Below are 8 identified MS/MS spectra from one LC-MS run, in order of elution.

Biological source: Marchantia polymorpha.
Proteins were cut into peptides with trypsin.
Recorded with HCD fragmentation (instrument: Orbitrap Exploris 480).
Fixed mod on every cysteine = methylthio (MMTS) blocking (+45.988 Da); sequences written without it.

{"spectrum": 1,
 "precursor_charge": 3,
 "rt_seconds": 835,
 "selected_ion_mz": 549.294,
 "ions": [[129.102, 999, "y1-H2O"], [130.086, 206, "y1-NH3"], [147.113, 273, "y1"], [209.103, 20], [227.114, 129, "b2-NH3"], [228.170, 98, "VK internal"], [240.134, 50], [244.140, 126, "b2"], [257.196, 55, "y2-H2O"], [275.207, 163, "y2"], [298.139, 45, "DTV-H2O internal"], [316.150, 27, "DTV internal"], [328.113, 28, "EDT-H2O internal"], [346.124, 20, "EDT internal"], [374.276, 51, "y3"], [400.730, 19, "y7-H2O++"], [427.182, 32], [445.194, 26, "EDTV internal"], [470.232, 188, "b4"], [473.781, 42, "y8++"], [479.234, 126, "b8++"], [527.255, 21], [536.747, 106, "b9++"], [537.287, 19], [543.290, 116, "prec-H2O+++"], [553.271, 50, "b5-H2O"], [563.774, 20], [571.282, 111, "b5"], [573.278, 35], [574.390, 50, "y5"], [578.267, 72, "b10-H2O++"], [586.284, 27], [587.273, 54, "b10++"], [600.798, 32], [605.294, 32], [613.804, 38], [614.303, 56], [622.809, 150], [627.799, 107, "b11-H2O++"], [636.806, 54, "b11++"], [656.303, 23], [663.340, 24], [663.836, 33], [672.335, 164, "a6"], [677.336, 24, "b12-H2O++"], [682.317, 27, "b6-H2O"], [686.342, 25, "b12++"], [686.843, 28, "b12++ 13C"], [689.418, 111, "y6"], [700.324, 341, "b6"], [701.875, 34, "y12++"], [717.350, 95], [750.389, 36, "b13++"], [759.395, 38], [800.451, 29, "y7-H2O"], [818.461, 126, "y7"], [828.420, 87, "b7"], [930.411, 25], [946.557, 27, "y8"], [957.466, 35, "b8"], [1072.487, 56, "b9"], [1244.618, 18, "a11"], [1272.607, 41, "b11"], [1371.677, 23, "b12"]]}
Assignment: SRPETEKEDTVVKK
Probability correct: 0.99
Competing matches: none found
Modifications: none
Elemental formula: C69H120N20O26
Theoretical neutral mass: 1644.8683 Da
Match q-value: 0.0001
Order not shown by the fragments: S1-R2, P3-E4

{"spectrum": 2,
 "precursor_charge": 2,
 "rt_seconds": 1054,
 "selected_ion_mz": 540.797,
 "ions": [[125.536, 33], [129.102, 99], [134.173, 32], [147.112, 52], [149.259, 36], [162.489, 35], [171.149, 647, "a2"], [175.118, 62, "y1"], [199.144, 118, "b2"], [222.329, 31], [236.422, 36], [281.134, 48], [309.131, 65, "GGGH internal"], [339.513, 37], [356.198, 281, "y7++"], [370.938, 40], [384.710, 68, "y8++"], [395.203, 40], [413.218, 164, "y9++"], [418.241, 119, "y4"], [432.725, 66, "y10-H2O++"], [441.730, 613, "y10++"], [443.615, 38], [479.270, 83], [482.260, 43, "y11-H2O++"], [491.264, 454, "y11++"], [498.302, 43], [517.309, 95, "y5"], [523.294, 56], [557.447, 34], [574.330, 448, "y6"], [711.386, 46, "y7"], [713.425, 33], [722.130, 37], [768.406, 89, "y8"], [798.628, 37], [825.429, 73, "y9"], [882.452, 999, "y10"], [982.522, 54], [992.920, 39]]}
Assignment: VVGGGHGVAATR
Probability correct: 0.99
Competing matches: none found
Modifications: none
Elemental formula: C45H77N17O14
Theoretical neutral mass: 1079.5836 Da
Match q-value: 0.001
Order not shown by the fragments: A9-T11

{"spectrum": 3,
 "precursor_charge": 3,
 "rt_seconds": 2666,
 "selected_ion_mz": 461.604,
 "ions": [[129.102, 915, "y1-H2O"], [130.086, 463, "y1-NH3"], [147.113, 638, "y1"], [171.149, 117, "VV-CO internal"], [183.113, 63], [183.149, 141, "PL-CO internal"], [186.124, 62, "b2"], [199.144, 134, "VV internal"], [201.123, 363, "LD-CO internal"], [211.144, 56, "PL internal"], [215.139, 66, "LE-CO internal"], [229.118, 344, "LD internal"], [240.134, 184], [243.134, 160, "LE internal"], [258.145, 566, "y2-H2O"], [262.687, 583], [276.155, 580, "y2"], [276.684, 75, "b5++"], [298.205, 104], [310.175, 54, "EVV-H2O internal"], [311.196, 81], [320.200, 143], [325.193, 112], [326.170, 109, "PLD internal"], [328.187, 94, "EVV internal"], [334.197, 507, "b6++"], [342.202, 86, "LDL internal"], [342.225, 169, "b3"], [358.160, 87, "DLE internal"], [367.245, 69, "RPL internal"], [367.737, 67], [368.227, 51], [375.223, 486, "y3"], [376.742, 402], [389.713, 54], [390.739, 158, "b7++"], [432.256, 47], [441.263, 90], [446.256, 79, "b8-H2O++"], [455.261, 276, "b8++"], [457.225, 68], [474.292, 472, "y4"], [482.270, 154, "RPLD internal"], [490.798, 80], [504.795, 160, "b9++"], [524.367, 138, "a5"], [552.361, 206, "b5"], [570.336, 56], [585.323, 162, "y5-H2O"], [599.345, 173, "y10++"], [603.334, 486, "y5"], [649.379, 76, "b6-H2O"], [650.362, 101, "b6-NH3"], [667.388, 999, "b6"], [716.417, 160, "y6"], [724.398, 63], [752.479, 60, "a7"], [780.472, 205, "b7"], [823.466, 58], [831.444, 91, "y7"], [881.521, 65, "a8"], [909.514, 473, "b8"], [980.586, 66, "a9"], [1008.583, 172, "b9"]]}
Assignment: GKRPLDLEVVEK
Probability correct: 0.99
Competing matches: none found
Modifications: none
Elemental formula: C61H107N17O19
Theoretical neutral mass: 1381.7929 Da
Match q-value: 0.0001
Organism: Marchantia polymorpha
Order not shown by the fragments: G1-K2, P4-L5

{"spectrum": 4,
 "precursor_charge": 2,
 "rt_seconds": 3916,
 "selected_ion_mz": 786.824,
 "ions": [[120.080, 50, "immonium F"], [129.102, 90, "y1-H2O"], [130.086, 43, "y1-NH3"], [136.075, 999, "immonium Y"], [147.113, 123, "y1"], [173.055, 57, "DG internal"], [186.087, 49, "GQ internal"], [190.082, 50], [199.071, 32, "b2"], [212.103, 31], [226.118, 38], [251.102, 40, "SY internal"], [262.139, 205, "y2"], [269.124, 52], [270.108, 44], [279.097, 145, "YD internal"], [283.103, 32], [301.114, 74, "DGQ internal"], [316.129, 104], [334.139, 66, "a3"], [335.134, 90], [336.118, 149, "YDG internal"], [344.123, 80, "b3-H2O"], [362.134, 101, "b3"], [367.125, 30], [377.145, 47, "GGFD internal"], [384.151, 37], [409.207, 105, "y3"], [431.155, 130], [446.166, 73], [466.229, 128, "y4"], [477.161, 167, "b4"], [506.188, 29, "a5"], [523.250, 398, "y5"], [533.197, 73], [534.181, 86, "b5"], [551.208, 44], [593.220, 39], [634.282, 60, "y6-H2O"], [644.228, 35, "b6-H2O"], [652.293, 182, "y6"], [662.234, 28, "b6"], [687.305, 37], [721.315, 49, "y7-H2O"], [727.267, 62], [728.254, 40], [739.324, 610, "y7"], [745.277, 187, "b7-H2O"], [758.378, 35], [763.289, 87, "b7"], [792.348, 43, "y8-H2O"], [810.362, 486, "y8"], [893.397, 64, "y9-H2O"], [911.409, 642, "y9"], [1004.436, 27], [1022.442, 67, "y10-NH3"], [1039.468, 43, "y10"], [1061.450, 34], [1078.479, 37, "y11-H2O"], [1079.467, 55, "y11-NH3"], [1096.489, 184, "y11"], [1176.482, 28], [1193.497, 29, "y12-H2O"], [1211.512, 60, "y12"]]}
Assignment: (pyro)-QSYDGQTASEGGFDK
Probability correct: 0.99
Competing matches: none found
Modifications: cyclisation to pyroglutamate on the N-terminus
Elemental formula: C66H93N17O28
Theoretical neutral mass: 1571.6376 Da
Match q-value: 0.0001
Order not shown by the fragments: Q1-S2

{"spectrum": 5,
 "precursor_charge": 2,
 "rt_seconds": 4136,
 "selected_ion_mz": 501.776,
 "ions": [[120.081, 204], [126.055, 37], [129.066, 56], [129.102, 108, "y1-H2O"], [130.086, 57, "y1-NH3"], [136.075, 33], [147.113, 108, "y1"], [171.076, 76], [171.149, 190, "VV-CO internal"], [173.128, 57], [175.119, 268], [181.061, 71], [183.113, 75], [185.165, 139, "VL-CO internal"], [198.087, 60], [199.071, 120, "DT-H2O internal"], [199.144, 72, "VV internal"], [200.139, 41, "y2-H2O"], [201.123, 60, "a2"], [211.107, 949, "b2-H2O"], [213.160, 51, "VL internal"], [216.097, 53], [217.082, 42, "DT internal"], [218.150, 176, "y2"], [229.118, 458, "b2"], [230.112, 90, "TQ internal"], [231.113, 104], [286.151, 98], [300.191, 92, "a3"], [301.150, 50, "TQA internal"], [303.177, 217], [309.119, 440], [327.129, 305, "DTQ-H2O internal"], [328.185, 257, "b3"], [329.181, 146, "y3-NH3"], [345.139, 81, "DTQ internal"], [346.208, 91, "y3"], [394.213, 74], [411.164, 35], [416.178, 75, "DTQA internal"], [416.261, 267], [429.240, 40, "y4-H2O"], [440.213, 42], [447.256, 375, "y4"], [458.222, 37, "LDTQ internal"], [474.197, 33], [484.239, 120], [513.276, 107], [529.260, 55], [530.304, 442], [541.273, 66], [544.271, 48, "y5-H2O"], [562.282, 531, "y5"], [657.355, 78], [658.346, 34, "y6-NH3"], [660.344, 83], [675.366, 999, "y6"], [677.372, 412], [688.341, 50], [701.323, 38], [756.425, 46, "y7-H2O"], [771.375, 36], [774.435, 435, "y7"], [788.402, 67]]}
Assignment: (ac)-SVVLDTQAK
Probability correct: 0.99
Competing matches: none found
Modifications: acetylation on the N-terminus
Elemental formula: C43H75N11O16
Theoretical neutral mass: 1001.5393 Da
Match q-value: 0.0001
Organism: Marchantia polymorpha
Order not shown by the fragments: S1-V2

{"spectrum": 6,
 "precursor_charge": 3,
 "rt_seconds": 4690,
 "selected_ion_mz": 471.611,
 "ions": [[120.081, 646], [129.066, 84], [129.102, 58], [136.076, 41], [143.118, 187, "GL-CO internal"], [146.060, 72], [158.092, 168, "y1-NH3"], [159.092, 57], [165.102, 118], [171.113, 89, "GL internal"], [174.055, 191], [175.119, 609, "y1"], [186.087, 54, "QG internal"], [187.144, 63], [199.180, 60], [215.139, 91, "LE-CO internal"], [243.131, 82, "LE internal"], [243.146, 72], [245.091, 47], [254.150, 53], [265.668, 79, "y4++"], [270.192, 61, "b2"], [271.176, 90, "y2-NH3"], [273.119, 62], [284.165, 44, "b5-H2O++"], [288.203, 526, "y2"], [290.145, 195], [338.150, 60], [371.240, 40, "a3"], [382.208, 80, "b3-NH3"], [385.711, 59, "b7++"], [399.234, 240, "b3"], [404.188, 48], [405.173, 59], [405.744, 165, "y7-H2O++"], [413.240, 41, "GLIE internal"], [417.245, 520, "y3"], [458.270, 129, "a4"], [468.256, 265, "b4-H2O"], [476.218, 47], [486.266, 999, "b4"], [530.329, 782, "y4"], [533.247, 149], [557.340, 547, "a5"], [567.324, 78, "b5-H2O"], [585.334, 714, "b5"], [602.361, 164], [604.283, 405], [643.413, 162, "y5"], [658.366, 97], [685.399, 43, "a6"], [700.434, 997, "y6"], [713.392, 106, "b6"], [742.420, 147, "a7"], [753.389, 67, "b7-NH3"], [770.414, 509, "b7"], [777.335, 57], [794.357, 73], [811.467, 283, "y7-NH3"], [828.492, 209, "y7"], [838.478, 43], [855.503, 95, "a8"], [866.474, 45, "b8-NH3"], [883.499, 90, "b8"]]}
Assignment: RLESVQGLIELR
Probability correct: 0.99
Competing matches: none found
Modifications: none
Elemental formula: C61H109N19O19
Theoretical neutral mass: 1411.8147 Da
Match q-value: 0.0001
Order not shown by the fragments: R1-L2

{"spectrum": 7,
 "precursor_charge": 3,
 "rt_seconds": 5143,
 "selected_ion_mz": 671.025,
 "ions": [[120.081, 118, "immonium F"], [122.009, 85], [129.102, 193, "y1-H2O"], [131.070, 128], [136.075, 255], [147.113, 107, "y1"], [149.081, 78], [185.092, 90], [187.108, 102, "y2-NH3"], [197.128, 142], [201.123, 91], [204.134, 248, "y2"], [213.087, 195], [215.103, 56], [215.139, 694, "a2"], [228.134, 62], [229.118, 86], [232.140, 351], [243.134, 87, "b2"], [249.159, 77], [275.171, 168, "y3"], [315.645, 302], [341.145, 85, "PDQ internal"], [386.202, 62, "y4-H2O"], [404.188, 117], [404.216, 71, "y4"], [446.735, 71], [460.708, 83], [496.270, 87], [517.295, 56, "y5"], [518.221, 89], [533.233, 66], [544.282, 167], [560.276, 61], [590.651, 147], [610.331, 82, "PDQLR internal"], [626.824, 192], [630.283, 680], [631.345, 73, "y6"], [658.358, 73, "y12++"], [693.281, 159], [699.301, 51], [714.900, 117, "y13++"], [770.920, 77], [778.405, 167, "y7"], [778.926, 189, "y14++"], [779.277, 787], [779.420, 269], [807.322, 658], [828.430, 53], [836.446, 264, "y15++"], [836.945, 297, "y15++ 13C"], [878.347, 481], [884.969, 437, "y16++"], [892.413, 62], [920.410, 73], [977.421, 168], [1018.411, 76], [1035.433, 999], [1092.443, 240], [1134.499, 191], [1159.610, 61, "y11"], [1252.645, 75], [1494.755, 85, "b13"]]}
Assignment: ELPDQLRPGQVFNIEAGK
Probability correct: 0.99
Competing matches: none found
Modifications: none
Elemental formula: C89H143N25O28
Theoretical neutral mass: 2010.0534 Da
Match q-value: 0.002
Organism: Marchantia polymorpha
Order not shown by the fragments: E1-L2, P8-V11

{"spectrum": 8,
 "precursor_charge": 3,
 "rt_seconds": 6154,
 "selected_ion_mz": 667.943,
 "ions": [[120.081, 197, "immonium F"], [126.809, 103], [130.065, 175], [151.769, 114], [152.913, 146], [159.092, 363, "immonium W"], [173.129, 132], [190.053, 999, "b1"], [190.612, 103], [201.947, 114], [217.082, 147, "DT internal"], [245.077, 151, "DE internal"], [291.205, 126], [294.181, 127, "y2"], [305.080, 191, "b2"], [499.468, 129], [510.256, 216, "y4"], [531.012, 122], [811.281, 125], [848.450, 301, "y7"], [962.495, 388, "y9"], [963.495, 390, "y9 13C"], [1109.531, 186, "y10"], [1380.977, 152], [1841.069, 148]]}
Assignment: (ac)-M(ox)DEGDTWM(ox)GGPQLDTFK
Probability correct: 0.90
Competing matches: none found
Modifications: acetylation on the N-terminus, oxidation on M1 and oxidation on M8
Elemental formula: C85H124N20O32S2
Theoretical neutral mass: 2000.8132 Da
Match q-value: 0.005
Organism: Marchantia polymorpha
Order not shown by the fragments: E3-W7, P11-L13, D14-T15, F16-K17